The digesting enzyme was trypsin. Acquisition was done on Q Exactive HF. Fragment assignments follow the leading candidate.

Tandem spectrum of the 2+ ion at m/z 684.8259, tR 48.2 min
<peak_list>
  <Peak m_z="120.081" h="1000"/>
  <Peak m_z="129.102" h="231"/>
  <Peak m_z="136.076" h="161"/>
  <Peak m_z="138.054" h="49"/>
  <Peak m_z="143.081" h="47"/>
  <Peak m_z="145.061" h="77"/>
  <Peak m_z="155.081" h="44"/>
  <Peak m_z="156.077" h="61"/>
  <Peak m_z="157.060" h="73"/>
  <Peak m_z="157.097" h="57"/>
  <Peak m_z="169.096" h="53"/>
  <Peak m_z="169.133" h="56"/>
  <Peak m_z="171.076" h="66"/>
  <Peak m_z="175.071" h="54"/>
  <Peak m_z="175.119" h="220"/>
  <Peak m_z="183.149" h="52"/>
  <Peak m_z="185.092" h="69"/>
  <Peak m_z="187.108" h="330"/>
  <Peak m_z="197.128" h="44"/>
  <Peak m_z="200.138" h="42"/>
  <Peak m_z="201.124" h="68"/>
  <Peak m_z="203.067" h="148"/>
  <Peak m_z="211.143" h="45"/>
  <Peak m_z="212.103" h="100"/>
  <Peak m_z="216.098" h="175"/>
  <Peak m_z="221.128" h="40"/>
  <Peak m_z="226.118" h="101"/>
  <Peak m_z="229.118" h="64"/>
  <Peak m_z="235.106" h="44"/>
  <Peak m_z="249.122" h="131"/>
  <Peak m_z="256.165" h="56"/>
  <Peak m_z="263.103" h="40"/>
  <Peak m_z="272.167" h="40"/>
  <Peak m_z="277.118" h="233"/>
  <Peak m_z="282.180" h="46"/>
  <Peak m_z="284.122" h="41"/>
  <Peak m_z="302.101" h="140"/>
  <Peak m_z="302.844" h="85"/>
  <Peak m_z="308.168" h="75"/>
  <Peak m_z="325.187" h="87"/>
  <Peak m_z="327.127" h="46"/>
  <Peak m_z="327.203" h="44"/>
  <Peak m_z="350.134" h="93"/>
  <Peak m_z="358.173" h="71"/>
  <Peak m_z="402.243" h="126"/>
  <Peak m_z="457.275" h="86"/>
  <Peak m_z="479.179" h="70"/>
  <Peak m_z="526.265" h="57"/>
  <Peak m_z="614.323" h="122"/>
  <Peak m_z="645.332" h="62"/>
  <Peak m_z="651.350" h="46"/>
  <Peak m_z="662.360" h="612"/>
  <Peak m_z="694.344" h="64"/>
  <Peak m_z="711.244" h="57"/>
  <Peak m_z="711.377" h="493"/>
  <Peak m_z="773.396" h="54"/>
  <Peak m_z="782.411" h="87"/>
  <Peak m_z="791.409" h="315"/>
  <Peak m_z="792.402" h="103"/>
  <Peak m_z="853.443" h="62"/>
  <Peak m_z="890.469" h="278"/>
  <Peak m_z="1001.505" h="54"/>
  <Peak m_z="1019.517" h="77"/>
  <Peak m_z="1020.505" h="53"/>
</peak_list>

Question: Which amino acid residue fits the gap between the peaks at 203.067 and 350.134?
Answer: Between the peaks lies a gap of 147.067, matching phenylalanine (F), for which the residue mass is 147.068.

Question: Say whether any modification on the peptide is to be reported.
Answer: Negative.

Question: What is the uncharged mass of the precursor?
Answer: 1367.637 Da, i.e. (m/z − 1.00728) × 2.

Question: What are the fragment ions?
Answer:
y1 +R 175.12
y5 662.36
y6 +E 791.41
y7 +V 890.47
y8 +E 1019.52
b2 +SD 203.07
b3 +F 350.13
b4 +E 479.18
y5-NH3 645.33
y6-H2O 773.40
y8-H2O 1001.51
a2 175.07
int. EV-CO 201.12
int. PN 212.10
int. EV 229.12
int. DF-CO 235.11
int. FE-CO 249.12
int. DF 263.10
int. FE 277.12
int. PNL 325.19
immonium F 120.08
immonium Y 136.08

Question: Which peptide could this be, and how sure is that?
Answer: {"SDFEVEPNLYR": "99%"}

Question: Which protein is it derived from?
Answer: Protein kinase domain-containing protein (IFM46972_09288, A0A8H3PCT5, Aspergillus udagawae), residues 430 to 440 (other genes whose proteins hold it: 7).

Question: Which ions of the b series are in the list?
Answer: b2, b3 and b4.

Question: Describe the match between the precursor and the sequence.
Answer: From the calculated m/z, 684.8251, an error of +1.1 ppm follows.